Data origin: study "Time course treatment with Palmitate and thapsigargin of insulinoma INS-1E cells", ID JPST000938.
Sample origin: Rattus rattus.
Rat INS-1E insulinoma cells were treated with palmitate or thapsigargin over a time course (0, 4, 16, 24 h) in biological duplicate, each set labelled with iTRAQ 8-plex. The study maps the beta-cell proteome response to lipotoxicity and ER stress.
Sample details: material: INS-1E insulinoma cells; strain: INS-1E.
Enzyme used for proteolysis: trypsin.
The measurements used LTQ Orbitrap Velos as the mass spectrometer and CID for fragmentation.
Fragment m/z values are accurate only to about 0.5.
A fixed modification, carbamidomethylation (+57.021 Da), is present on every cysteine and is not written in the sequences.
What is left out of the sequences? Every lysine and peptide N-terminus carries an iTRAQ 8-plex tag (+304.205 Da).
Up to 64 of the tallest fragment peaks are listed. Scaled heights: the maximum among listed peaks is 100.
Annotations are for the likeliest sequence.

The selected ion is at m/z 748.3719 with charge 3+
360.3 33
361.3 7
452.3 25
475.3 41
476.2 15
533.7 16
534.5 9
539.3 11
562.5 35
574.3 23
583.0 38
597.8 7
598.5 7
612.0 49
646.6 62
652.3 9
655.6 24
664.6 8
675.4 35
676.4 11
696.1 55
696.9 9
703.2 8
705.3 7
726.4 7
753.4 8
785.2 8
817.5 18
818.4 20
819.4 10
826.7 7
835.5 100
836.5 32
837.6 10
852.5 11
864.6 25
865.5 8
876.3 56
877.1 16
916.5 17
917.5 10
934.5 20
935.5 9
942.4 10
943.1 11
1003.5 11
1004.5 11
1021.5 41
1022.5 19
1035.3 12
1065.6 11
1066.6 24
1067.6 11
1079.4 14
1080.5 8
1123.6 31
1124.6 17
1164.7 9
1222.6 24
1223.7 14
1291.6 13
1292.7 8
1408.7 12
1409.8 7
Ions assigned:
y3 +GQR	360.3
y4 +D	475.3
y5 +V	574.3
y6 +T	675.4
y8 +VC	934.5
y9 +S	1021.5
b1 +F	452.3
b2 +S	539.3
b5 +PDL	864.6
b6 +W(ox)	1066.6
b7 +G	1123.6
b7(2+)	562.5
b8 +V	1222.6
b8(2+)	612.0
b9(2+) +S	655.6
b10 +V	1408.7
b10(2+)	705.3
b11(2+) +C	785.2
b14(2+) +TVD	942.4
b16(2+) +GQ	1035.3
y7-18	817.5
y7-17	818.4
y8-18	916.5
y9-18	1003.5
b9-18(2+)	646.6
b10-18(2+)	696.1
b12-18(2+)	826.7
b13-18(2+)	876.3
y7 or b12(2+)	835.5
y3 iso1	361.3
y4 iso1	476.2
y6 iso1	676.4
y7-17 iso1	819.4
b5 iso1	865.5
y8-18 iso1	917.5
y8 iso1	935.5
y9 iso1	1022.5
b6 iso1	1067.6
b7 iso1	1124.6
b8 iso1	1223.7
b10 iso1	1409.8
Candidate sequences:
1) FSPDLW(ox)GVSVCTVDGQR	0.70
2) FSP(ox)DLWGVSVCTVDGQR	0.05
3) other	0.25
Neutral mass: 2242.094 Da